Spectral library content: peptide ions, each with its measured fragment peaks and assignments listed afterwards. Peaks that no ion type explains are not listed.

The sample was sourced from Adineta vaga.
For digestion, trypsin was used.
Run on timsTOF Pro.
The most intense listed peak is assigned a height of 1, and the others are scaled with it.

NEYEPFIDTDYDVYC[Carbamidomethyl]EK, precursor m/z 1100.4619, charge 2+
mz[216.102]=0.04 a2,mz[226.082]=0.05 b2-18,mz[244.094]=0.19 b2
mz[293.113]=0.09 internal EY,mz[407.158]=0.48 b3,mz[436.190]=0.06 y3
mz[508.206]=0.13 a4,mz[518.183]=0.04 b4-18,mz[519.178]=0.14 b4-17
mz[536.200]=1.00 b4,mz[599.250]=0.29 y4,mz[698.311]=0.04 y5
mz[710.801]=0.04 y11(2+),mz[763.299]=0.04 b6-17,mz[780.324]=0.11 b6
mz[832.863]=0.27 y13(2+),mz[833.367]=0.37 y13(2+) isotope,mz[893.408]=0.22 b7
mz[897.379]=0.08 y14(2+),mz[976.409]=0.09 y7,mz[978.910]=0.11 y15(2+)
mz[1091.441]=0.12 y8,mz[1091.462]=0.04 b9-18,mz[1092.457]=0.12 b9-17
mz[1192.480]=0.11 y9,mz[1307.509]=0.14 y10,mz[1308.514]=0.17 y10 isotope
mz[1420.587]=0.10 y11,mz[1664.722]=0.15 y13
Posterior probability: 0.99

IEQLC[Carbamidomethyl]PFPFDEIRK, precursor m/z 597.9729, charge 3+
mz[215.137]=0.07 a2,mz[243.134]=0.09 b2,mz[353.184]=0.07 b3-18
mz[371.192]=0.12 b3,mz[452.751]=0.18 y7(2+),mz[517.270]=0.08 y8-18(2+)
mz[518.245]=0.07 internal LC[Carbamidomethyl]PF,mz[531.226]=0.14 internal EQLC[Carbamidomethyl],mz[545.344]=0.15 y4
mz[574.811]=0.13 y9(2+),mz[575.311]=0.16 y9(2+) isotope,mz[644.313]=0.24 b5
mz[654.821]=0.12 y10(2+),mz[660.367]=0.11 y5,mz[711.372]=0.13 y11(2+)
mz[741.361]=0.07 b6,mz[766.881]=0.26 y12-17(2+),mz[775.397]=0.14 y12(2+)
mz[807.437]=0.22 y6,mz[839.921]=0.08 y13(2+),mz[904.489]=1.00 y7
mz[1131.587]=0.06 y9-17,mz[1148.603]=0.13 y9
Posterior probability: 0.99

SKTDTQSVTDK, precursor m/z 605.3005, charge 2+
mz[317.183]=0.08 b3,mz[363.189]=0.07 y3,mz[462.258]=0.05 y4
mz[549.286]=0.11 y5,mz[561.782]=0.05 y10(2+),mz[596.297]=0.42 precursor-18(2+)
mz[644.293]=0.05 b6-17,mz[661.321]=0.06 b6,mz[778.392]=0.08 y7
mz[829.408]=0.05 b8-18,mz[893.416]=0.33 y8,mz[930.436]=0.05 b9-18
mz[976.457]=0.14 y9-18,mz[994.469]=1.00 y9,mz[1063.497]=0.08 b10
Posterior probability: 0.99

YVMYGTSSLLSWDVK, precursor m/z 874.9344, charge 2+
mz[235.145]=0.33 a2,mz[263.139]=0.67 b2,mz[352.131]=0.20 internal MYG
mz[361.211]=0.22 y3,mz[394.180]=0.51 b3,mz[529.249]=0.50 a4
mz[547.288]=0.21 y4,mz[557.242]=0.18 b4,mz[634.319]=0.98 y5
mz[678.352]=0.20 y12(2+),mz[734.860]=0.27 y13-18(2+),mz[743.868]=0.70 y13(2+)
mz[747.409]=0.65 y6,mz[802.341]=0.27 b7,mz[860.488]=0.23 y7
mz[861.488]=0.25 y7 isotope,mz[865.924]=0.20 precursor-18(2+),mz[947.522]=0.52 y8
mz[1034.553]=0.60 y9,mz[1135.592]=0.35 y10,mz[1192.622]=1.00 y11
mz[1486.721]=0.23 y13
Posterior probability: 0.99

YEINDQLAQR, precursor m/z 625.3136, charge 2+
mz[265.118]=0.29 a2,mz[293.113]=0.34 b2,mz[303.177]=0.05 y2
mz[343.160]=0.02 internal IND,mz[358.136]=0.05 internal NDQ,mz[374.215]=0.25 y3
mz[406.198]=0.08 b3,mz[470.746]=0.03 y8-17(2+),mz[471.222]=0.02 internal INDQ
mz[479.262]=0.04 y8(2+),mz[487.300]=0.21 y4,mz[503.213]=0.02 b4-17
mz[520.241]=0.03 b4,mz[543.779]=0.02 y9(2+),mz[598.331]=0.07 y5-17
mz[615.358]=0.31 y5,mz[616.801]=0.04 precursor-17(2+),mz[618.246]=0.02 b5-17
mz[635.268]=0.06 b5,mz[713.356]=0.03 y6-17,mz[730.386]=0.42 y6
mz[746.300]=0.02 b6-17,mz[763.326]=0.02 b6,mz[826.416]=0.02 y7-18
mz[827.398]=0.11 y7-17,mz[844.427]=1.00 y7,mz[859.381]=0.02 b7-17
mz[940.481]=0.07 y8-17,mz[957.512]=0.70 y8,mz[1068.546]=0.05 y9-18
mz[1069.535]=0.06 y9-17,mz[1086.553]=0.11 y9
Posterior probability: 0.99